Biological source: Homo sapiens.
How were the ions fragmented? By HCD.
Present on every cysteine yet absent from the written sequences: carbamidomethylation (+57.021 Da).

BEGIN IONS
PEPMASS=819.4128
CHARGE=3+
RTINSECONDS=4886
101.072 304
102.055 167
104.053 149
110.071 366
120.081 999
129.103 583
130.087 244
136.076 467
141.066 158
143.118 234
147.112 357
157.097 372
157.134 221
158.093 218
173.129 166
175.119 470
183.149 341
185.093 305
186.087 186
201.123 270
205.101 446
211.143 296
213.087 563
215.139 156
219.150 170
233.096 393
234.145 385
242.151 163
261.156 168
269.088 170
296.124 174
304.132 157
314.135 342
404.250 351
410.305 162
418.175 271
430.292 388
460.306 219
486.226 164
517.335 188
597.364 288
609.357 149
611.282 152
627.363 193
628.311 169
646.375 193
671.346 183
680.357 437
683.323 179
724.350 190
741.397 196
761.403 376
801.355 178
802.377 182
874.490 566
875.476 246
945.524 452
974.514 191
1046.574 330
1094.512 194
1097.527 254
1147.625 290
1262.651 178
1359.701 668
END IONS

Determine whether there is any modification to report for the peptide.
No, none to report.

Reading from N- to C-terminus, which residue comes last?
Lysine (K)

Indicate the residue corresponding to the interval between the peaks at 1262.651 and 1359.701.
Observed difference: 97.050. Matching residue: proline (P). Residue mass: 97.053.

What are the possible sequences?
TMANPIIGNGGAPDTTALDELGLSK
Probability correct: 99%

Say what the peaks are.
ion	m/z
immonium E	102.055
immonium M	104.053
y1-H2O	129.103
y1-NH3	130.087
y1	147.112
internal AN-CO	158.093
internal LS-CO	173.129
internal PI-CO	183.149
internal PD-CO	185.093
internal AN	186.087
internal LS	201.123
a2	205.101
internal PI	211.143
internal PD	213.087
b2	233.096
y2	234.145
internal PDT-H2O	296.124
b3	304.132
internal PDT	314.135
y4	404.250
b4	418.175
y5	517.335
b6-NH3	611.282
b6	628.311
y6	646.375
y13-H2O 2+	671.346
y13 2+	680.357
b7	741.397
y7	761.403
y8	874.490
y9	945.524
y10	1046.574
y11	1147.625
y12	1262.651
y13	1359.701

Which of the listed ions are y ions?
y1, y2, y4, y5, y6, y7, y8, y9, y10, y11, y12 and y13.

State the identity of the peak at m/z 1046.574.
The peak at m/z 1046.574 is the ion y10, which here means the last 10 residues (TALDELGLSK), charge 1+.

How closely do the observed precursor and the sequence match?
Calculated m/z 819.4161 implies an error of -4.0 ppm.

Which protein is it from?
Carbamoyl-phosphate synthase [ammonia], mitochondrial (CPS1, P31327), residues 95 to 119.